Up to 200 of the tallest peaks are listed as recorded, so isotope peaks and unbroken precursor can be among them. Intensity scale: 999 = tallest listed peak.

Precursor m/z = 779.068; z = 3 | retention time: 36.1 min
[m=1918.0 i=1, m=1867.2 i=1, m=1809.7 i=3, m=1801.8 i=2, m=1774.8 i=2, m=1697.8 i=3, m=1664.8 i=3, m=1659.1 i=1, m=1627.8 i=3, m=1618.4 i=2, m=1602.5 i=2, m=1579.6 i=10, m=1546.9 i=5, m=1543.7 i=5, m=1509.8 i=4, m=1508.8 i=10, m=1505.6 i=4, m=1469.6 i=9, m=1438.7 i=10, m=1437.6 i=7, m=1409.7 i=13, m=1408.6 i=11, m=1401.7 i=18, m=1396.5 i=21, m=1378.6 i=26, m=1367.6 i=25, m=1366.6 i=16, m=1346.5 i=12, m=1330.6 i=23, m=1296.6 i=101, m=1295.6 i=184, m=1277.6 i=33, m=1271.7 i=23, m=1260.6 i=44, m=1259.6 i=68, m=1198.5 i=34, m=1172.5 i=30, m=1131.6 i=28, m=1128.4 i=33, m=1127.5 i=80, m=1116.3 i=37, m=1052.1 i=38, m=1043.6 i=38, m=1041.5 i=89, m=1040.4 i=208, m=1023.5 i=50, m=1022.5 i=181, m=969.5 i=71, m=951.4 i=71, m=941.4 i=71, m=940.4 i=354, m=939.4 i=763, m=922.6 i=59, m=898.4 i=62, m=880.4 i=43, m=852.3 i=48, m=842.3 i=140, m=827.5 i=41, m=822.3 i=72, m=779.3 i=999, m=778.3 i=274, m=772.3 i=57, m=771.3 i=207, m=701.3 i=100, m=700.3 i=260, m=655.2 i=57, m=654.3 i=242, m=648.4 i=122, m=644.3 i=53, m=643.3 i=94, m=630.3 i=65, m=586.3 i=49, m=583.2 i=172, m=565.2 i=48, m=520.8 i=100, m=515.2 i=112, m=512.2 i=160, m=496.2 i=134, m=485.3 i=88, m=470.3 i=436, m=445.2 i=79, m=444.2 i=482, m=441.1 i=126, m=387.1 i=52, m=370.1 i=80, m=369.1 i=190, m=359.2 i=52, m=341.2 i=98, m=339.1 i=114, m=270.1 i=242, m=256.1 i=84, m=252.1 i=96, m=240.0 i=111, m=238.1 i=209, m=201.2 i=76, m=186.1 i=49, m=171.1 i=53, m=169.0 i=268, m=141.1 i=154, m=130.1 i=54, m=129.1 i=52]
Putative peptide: LSSVPSGGAAAAAPASTPAAGGAAPAEK
Reliability: near certain, 99%
Elemental formula: C99H163N29O36
Calculated mass: 2334.1816 Da
Bond coverage: 15 of 27
Protein: Large ribosomal subunit protein P2 (rplp2l.S, A4FVF5)
Position in protein: 62-89
Observed mass: 2334.182 Da
Explained peaks: y1-H2O+ (129.1) | y1-NH3+ (130.1) | b2+ (201.2) | b3-H2O+ (270.1) | a4+ (359.2) | b4-H2O+ (369.1) | b4+ (387.1) | y4+ (444.2) | y4+ isotope (445.2) | y11++ (470.3) | b12++ (485.3) | y5+ (515.2) | y12++ or b13++ (520.8) | y6+ (586.3) | y7+ (643.3) | y15++ or b16++ (648.4) | y8+ (700.3) | y8+ isotope (701.3) | y9+ (771.3) | y9+ isotope (772.3) | b10+ (827.5) | y10+ (842.3) | b11-H2O+ (880.4) | b11+ (898.4) | y11+ (939.4) | y11+ isotope (940.4) | b12-H2O+ (951.4) | b12+ (969.5) | b13-H2O+ or y12-H2O+ (1022.5) | y12+ or b13+ (1040.4) | y13+ (1127.5) | y13+ isotope (1128.4) | y14+ (1198.5) | y15+ or b16+ (1295.6) | y16+ (1366.6) | b17-H2O+ (1378.6) | b17+ (1396.5) | y17+ (1437.6)

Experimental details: The material is from Xenopus laevis. The sample: material: egg extract; extract: biotinylated H3.3 N-terminal tail peptide pull-down, streptavidin beads. Digestion enzyme: trypsin. Spectra were acquired by HCD fragmentation; the instrument was Orbitrap Fusion. Fragment m/z values are accurate only to about 0.5.